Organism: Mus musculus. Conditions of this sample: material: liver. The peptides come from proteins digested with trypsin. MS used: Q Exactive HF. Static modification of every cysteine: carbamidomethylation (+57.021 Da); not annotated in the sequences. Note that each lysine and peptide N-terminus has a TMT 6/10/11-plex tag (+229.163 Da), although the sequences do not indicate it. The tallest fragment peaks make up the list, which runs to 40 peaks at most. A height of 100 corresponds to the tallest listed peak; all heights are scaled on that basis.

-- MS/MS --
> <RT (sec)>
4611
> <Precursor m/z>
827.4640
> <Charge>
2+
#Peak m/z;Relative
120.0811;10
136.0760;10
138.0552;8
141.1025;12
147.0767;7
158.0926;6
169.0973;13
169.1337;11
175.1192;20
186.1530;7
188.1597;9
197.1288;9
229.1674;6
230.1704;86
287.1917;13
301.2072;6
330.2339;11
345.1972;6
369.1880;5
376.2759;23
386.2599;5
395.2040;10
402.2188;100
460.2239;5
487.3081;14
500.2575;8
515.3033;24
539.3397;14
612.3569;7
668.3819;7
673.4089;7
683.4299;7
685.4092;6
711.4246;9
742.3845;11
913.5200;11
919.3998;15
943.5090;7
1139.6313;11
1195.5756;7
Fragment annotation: y1 376.2759, y2 539.3397, y3 668.3819, y5 943.5090, y7 1139.6313, b1 287.1917, b2 402.2188, b3 515.3033, b4 612.3569, b5 711.4246, a3 487.3081, a5 683.4299, PV-CO internal 169.1337, PV internal 197.1288, imm F 120.0811, imm Y 136.0760, cleaved tag 230.1704
Best candidate: GDIPVFQEYK
Estimated confidence: firm
PTMs: only the fixed ones
Molecular formula: C72[13C]8H122N14[15N]2O21
Calculated mass: 1652.9180 Da
Precursor mass error: -2.7 ppm
Intensity explained: 64%
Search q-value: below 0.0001
Residues the ladder does not order: F6-Q7